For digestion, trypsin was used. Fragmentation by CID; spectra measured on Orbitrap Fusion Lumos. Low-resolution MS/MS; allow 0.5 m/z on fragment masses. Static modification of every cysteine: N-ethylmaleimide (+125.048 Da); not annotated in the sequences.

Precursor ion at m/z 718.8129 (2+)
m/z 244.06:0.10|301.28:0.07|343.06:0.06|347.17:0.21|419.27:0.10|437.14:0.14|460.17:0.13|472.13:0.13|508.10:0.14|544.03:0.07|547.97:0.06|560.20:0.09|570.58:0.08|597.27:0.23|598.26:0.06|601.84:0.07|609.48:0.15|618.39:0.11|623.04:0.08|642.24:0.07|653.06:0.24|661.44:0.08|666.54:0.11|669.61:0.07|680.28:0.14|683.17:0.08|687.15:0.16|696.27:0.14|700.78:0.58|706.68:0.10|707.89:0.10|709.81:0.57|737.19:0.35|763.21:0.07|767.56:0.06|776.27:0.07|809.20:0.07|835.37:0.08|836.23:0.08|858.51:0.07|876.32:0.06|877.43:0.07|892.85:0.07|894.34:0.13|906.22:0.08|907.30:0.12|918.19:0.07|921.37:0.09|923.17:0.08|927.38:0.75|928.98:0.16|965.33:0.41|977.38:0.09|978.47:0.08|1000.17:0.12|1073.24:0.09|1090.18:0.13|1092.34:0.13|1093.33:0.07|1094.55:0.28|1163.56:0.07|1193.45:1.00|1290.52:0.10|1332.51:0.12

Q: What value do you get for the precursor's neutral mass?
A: 1435.611 Da, from (m/z − 1.00728) × 2.

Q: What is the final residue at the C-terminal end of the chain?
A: K, that is, lysine.

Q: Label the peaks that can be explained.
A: [(347.17, "y3"), (460.17, "y4"), (680.28, "y6"), (737.19, "y7"), (965.33, "y8"), (1193.45, "y9"), (597.27, "y9++"), (244.06, "b2"), (472.13, "b3"), (977.38, "b7"), (1090.18, "b8"), (1290.52, "b10"), (683.17, "b4-NH3"), (1073.24, "b8-NH3"), (709.81, "p-H2O++")]

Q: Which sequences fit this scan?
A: NECCGGYISLK, 99%